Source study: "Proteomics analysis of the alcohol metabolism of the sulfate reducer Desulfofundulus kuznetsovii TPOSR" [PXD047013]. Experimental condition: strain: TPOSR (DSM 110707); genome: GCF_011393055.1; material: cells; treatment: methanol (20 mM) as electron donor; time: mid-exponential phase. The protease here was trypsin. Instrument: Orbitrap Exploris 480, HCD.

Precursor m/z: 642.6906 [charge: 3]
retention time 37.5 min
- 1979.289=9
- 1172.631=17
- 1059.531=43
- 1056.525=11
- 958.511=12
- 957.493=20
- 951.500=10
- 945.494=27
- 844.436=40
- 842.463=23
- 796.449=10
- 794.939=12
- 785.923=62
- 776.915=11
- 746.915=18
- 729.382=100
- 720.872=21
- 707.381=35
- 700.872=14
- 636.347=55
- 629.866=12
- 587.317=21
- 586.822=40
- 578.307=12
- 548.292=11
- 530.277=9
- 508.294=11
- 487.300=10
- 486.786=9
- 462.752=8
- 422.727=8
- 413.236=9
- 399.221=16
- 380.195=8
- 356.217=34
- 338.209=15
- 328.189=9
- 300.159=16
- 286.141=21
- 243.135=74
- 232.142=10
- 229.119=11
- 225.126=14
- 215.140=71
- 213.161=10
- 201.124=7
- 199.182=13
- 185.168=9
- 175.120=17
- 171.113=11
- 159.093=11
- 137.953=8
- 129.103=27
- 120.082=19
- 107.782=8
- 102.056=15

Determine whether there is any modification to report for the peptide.
No, there is none to report.

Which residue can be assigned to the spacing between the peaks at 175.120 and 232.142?
It works out to 57.022, which fits glycine (G) (residue mass 57.021).

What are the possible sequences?
1. ELLLGEVLNTHAQYLGR [very high]

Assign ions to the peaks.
{"a(1)": 102.056, "internal LG": 171.113, "y(1)": 175.120, "internal VL-CO": 185.168, "internal EV-CO": 201.124, "internal VL": 213.161, "a(2)": 215.140, "b(2)-H2O": 225.126, "internal EV": 229.119, "y(2)": 232.142, "b(2)": 243.135, "internal GEV": 286.141, "internal LGE": 300.159, "b(3)-H2O": 338.209, "b(3)": 356.217, "y(7) 2+": 422.727, "y(4)": 508.294, "y(9) 2+": 530.277, "y(10)-NH3 2+": 578.307, "y(10) 2+": 586.822, "y(5)": 636.347, "y(12) 2+": 700.872, "y(6)": 707.381, "y(13)-NH3 2+": 720.872, "y(13) 2+": 729.382, "y(14)-H2O 2+": 776.915, "y(14) 2+": 785.923, "y(15) 2+": 842.463, "y(7)": 844.436, "y(8)": 945.494, "y(9)": 1059.531, "y(10)": 1172.631}

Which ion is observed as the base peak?
m/z 729.382 is identified as y(13) 2+, representing the last 13 residues (GEVLNTHAQYLGR), charge 2+.

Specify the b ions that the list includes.
b2 and b3.